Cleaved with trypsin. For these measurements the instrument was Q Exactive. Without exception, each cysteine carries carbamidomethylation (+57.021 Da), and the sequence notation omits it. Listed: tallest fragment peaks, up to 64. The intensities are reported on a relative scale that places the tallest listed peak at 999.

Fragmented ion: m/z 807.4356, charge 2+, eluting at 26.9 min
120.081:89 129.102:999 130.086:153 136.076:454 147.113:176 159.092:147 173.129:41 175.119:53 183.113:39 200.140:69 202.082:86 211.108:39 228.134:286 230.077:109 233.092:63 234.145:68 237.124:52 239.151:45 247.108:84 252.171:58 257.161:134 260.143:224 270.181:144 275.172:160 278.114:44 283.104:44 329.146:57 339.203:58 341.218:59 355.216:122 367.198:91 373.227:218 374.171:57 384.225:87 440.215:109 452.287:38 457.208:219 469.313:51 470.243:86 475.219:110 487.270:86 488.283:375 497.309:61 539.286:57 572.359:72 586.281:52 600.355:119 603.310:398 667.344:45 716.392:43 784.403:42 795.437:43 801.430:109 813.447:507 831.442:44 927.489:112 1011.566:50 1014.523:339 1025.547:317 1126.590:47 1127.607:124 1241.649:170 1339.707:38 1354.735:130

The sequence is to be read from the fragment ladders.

The 2+ precursor at m/z 807.4356 corresponds to a neutral mass of 1612.857 Da.

Beginning at water plus a proton (19.018), read the y ions from the C-terminus:
y1 147.113: +128.095 = K
y2 275.172: +128.059 = Q
y4 488.283: +213.111 = possibly G + R, or N + V (order not shown)
y5 603.310: +115.027 = possibly D
y6 716.392: +113.082 = L/I
y7 813.447: +97.055 = P
y8 927.489: +114.042 = N
y9 1014.523: +87.034 = S
y10 1127.607: +113.084 = L/I
y11 1241.649: +114.042 = N
y12 1354.735: +113.086 = L/I
Remaining mass between the last y ion and MH+: 259.13 = possibly K + M (order not shown)

The b-ion series, read from the N-terminus, with a start of 1.007 (one proton):
b2 260.143: +259.136 = possibly K + M (order not shown)
b3 373.227: +113.084 = L/I
b4 487.270: +114.043 = N
b5 600.355: +113.085 = L/I
b7 801.430: +201.075 = possibly N + S (order not shown)
b9 1011.566: +210.136 = possibly L/I + P (order not shown)
b10 1126.590: +115.024 = possibly D
b12 1339.707: +213.117 = possibly G + R, or N + V (order not shown)
Step from the last b ion to MH+ less water: 256.15 = possibly K + Q (order not shown)

These steps get as far as (259.136 Da)LNLSNPL(115.024 Da)(213.117 Da)QK, leaving the gaps open. L stands for leucine or isoleucine, which have the same mass.

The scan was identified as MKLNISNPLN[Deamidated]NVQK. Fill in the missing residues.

The gap of 259.136 is MK, calculated 259.135.
The gap of 115.024 is N[Deamidated], calculated 115.027.
The gap of 213.117 is NV, calculated 213.111.
Whole peptide: calculated 1612.861 Da, measured 1612.857.

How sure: 99%
Ions assigned: [(147.113, "y1"), (275.172, "y2"), (488.283, "y4"), (603.310, "y5"), (716.392, "y6"), (813.447, "y7"), (927.489, "y8"), (1014.523, "y9"), (1127.607, "y10"), (1241.649, "y11"), (1354.735, "y12"), (260.143, "b2"), (373.227, "b3"), (487.270, "b4"), (600.355, "b5"), (801.430, "b7"), (1011.566, "b9"), (1126.590, "b10"), (1339.707, "b12"), (129.102, "y1-H2O"), (130.086, "y1-NH3"), (257.161, "y2-H2O"), (586.281, "y5-NH3"), (355.216, "b3-H2O"), (470.243, "b4-NH3"), (784.403, "b7-NH3"), (572.359, "a5"), (200.140, "internal LN-CO"), (202.082, "internal SN"), (228.134, "internal LN"), (230.077, "internal N[Deamidated]N"), (329.146, "internal N[Deamidated]NV"), (341.218, "internal LNI"), (440.215, "internal NPLN[Deamidated]"), (457.208, "internal N[Deamidated]NVQ"), (469.313, "internal KLNI"), (539.286, "internal PLN[Deamidated]NV"), (667.344, "internal PLN[Deamidated]NVQ")]